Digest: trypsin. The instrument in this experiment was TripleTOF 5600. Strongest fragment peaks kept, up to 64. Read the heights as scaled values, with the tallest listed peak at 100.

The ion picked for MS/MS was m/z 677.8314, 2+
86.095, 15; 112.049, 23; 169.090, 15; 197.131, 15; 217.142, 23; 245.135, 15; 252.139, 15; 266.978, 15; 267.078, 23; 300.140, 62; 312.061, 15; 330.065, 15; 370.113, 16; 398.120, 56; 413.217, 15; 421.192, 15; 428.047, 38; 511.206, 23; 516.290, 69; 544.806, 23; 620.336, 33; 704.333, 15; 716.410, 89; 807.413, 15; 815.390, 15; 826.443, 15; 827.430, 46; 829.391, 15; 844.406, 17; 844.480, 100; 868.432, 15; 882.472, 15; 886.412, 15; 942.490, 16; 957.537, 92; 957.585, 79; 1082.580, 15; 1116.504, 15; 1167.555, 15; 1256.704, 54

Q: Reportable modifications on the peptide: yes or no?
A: Yes, it has phosphorylation on S1.

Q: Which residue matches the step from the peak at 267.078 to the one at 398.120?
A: The difference is 131.042, which corresponds to methionine (M), residue mass 131.040.

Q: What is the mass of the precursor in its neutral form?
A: Applying (m/z − 1.00728) × 2 yields 1353.648 Da.

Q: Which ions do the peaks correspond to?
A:
y4: 516.290
y6 +SL: 716.410
y7 +Q: 844.480
y9^2 +ML: 544.806
b2 +S(+79.97)V: 267.078
b3 +M: 398.120
b4 +L: 511.206
b3-98: 300.140
b10-98: 1082.580
internal ML-28: 217.142
internal ML: 245.135
imm L/I: 86.095

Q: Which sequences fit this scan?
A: {"S(+79.97)VMLQSLNNIR": 0.99}